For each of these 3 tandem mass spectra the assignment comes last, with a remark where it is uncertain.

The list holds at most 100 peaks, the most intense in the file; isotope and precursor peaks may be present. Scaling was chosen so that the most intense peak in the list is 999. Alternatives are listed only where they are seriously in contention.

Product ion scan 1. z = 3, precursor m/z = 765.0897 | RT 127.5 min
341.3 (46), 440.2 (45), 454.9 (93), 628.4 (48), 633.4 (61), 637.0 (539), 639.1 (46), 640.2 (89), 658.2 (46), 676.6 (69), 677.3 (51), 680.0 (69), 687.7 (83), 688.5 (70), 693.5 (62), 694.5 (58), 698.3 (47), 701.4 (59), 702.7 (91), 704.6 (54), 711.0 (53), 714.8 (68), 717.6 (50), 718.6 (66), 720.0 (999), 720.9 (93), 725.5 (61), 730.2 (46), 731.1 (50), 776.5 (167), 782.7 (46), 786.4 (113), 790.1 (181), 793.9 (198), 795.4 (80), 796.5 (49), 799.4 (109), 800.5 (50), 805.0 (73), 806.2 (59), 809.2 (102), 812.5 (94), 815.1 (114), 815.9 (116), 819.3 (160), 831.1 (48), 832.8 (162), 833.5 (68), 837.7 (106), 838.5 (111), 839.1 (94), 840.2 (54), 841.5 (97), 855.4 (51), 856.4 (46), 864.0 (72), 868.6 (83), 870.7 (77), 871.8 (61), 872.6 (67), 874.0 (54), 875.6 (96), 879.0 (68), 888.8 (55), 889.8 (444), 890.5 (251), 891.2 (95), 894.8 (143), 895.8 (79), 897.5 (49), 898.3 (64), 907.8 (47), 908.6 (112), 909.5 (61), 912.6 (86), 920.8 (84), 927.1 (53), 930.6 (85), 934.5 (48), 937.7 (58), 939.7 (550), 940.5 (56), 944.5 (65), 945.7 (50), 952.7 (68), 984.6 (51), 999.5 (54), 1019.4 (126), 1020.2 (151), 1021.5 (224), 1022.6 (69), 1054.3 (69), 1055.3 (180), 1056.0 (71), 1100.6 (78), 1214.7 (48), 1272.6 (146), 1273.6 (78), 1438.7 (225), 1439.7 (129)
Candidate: R(+10.01)LAAC(+57.02)VNLIPQITSIYEWK(+8.01)
Confidence: high, 98%
Lower-ranked matches: none
Protein: Protein CutA (CUTA, O60888)
Protein's organism: Homo sapiens
Observed mass: 2292.247 Da
Fragment ions:
  454.9 b8++
  637.0 y10++
  693.5 y11++
  731.1 b13++
  795.4 b7
  796.5 b7 isotope
  831.1 b15++
  833.5 y6
  890.5 b8-H2O
  908.6 b8
  909.5 b8 isotope
  912.6 b16++
  934.5 y7
  1021.5 b9
  1022.6 b9 isotope
  1272.6 y10
  1273.6 y10 isotope

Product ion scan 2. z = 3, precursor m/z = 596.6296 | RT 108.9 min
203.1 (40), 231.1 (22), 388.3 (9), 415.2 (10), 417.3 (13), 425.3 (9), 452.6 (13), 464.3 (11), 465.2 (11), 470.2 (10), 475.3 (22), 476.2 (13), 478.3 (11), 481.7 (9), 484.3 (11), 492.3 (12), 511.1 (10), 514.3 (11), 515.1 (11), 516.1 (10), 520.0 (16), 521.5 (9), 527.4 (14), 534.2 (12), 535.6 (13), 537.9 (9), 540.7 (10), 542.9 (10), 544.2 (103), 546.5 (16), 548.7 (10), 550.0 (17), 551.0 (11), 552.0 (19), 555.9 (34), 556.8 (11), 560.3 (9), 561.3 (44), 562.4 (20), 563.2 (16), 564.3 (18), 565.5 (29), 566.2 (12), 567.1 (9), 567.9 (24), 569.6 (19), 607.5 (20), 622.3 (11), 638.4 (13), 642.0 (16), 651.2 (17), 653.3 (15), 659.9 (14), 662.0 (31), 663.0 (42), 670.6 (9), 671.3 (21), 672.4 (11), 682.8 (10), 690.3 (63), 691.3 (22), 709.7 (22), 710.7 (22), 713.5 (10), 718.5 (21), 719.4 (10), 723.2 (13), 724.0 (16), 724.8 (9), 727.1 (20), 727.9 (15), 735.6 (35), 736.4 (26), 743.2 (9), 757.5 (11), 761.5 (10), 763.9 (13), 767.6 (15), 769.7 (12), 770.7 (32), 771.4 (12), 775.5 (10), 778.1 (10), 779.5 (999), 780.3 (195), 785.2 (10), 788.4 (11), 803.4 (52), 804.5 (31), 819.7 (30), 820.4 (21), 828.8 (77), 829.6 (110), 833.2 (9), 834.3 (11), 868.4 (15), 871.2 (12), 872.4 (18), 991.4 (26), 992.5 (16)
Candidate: MVSEQC(+57.02)HLLSQFFR(+6.02)
Confidence: high, 98%
Lower-ranked matches: none
Protein: tRNA (32-2'-O)-methyltransferase regulator THADA (THADA, Q6YHU6)
Protein's organism: Homo sapiens
Observed mass: 1786.867 Da
Fragment ions:
  203.1 a2
  231.1 b2
  475.3 y3
  671.3 y10++
  690.3 y5
  691.3 y5 isotope
  779.5 y12++
  803.4 y6

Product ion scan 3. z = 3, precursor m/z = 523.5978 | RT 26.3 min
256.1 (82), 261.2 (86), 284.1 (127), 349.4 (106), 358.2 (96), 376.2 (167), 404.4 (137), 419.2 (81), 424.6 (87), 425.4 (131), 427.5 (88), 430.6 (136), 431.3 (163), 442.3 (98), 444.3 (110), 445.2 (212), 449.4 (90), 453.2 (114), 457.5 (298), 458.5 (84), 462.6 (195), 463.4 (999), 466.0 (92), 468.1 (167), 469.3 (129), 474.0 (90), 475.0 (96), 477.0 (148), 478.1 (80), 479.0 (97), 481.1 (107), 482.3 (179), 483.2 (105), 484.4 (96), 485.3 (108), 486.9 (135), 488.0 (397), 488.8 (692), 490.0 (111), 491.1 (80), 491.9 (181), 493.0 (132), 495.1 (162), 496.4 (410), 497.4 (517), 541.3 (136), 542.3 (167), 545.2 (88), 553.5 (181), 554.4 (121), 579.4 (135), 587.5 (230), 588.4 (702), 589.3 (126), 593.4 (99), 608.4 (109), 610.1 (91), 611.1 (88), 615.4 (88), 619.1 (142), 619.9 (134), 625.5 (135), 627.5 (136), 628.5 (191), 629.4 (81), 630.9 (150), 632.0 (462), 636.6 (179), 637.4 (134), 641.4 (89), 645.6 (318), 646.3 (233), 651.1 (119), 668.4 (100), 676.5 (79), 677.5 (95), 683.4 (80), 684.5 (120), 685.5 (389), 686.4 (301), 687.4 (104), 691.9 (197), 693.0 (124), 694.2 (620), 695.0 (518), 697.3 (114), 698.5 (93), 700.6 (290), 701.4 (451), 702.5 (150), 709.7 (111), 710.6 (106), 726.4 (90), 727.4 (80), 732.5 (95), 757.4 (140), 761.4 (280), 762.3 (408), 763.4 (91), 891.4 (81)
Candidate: no peptide assigned
Observed mass: 1567.772 Da

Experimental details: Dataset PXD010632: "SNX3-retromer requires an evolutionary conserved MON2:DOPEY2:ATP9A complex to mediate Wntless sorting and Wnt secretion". Biological source: Homo sapiens. Conditions of this sample: strain: RPE-1; material: cell lysate; extract: GFP nanotrap immunoprecipitation; silac channels: GFP (light), GFP-SNX3 (medium), GFP-SNX12 (heavy). Digested with trypsin. Acquisition details: instrument LTQ Orbitrap Velos, fragmentation CID. Fragment masses are of low resolution, good to about 0.5 m/z.